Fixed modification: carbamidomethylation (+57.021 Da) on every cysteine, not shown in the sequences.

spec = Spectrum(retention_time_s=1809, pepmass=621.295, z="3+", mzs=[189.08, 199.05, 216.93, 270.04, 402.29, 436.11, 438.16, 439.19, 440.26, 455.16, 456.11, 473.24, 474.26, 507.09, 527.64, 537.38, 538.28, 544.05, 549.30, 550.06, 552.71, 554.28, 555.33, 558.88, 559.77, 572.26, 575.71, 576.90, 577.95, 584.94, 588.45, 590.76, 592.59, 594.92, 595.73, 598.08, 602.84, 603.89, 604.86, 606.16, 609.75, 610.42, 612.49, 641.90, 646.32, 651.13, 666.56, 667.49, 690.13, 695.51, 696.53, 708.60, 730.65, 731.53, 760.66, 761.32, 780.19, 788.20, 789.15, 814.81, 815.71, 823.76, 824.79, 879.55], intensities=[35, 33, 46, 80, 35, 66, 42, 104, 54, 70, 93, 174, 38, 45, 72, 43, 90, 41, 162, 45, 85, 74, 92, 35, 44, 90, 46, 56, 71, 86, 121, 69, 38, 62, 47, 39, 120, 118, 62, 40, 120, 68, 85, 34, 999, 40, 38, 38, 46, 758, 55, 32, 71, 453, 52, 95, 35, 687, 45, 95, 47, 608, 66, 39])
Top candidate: DTANAVDATQDAGRSVDR
Confidence: 0.99
Runners-up: none close
Modified residues: none; Molecular formula: C72H120N26O32; Calculated monoisotopic mass: 1860.8562 Da; Cleavages seen: 7 of 17; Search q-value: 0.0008; Neutral mass: 1860.863 Da; Order taken from the database: D1-T2, T9-R18
Fragment matches:
mz,ion
552.71,y10++
588.45,y11++
695.51,y13++
788.20,y15++
823.76,y16++
549.30,y16+++
216.93,b2
402.29,b4
473.24,b5
572.26,b6
199.05,b2-H2O
270.04,b3-H2O
455.16,b5-H2O
456.11,b5-NH3
554.28,b6-H2O
555.33,b6-NH3
189.08,a2
474.26,b5 iso1

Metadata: enzyme=trypsin. Recorded on LTQ Orbitrap Elite. The fragment scans are low resolution (about ±0.5 m/z).